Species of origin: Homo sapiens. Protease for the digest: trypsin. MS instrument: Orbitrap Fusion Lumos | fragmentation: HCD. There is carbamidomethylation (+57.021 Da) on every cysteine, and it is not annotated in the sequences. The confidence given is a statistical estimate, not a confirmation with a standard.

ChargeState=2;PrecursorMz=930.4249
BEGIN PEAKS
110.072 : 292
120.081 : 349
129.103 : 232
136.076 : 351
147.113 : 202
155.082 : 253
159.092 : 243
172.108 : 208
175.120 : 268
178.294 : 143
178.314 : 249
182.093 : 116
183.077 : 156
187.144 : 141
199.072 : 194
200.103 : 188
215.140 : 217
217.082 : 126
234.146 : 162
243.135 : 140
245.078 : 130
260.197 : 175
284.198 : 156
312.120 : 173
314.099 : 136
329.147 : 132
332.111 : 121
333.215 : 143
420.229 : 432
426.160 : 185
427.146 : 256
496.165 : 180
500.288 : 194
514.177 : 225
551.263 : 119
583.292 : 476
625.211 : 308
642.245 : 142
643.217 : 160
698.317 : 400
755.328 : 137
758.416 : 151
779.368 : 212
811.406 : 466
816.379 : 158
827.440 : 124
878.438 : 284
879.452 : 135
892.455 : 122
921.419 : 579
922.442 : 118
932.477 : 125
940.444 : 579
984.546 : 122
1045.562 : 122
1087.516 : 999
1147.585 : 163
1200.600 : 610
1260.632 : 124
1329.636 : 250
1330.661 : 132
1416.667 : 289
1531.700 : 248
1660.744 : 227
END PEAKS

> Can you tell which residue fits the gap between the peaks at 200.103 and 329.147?
The step is 129.044; glutamate (E) has residue mass 129.043 and matches it.

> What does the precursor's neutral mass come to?
First m/z − 1.00728, then × 2: 1858.835 Da.

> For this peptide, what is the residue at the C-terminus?
The residue is lysine (K).

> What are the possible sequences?
QAEDSELFELDYCLK
Assignment confidence: 99%
Not ruled out: none

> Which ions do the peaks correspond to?
147.113 [y1+ +K], 260.197 [y2+ +L], 420.229 [y3+ +C], 583.292 [y4+ +Y], 698.317 [y5+ +D], 811.406 [y6+ +L], 940.444 [y7+ +E], 1087.516 [y8+ +F], 1200.600 [y9+ +L], 1329.636 [y10+ +E], 1416.667 [y11+ +S], 1531.700 [y12+ +D], 1660.744 [y13+ +E], 200.103 [b2+ +QA], 329.147 [b3+ +E], 129.103 [y1-H2O+], 922.442 [y7-H2O+], 182.093 [b2-H2O+], 183.077 [b2-NH3+], 312.120 [b3-NH3+], 426.160 [b4-H2O+], 427.146 [b4-NH3+], 514.177 [b5-NH3+], 643.217 [b6-NH3+], 755.328 [b7-H2O+], 172.108 [a2+], 921.419 [prec-H2O++], 199.072 [internal SE-H2O], 215.140 [internal EL-CO], 217.082 [internal SE], 243.135 [internal EL], 245.078 [internal ED], 314.099 [internal EDS-H2O], 332.111 [internal EDS], 120.081 [F immonium], 136.076 [Y immonium]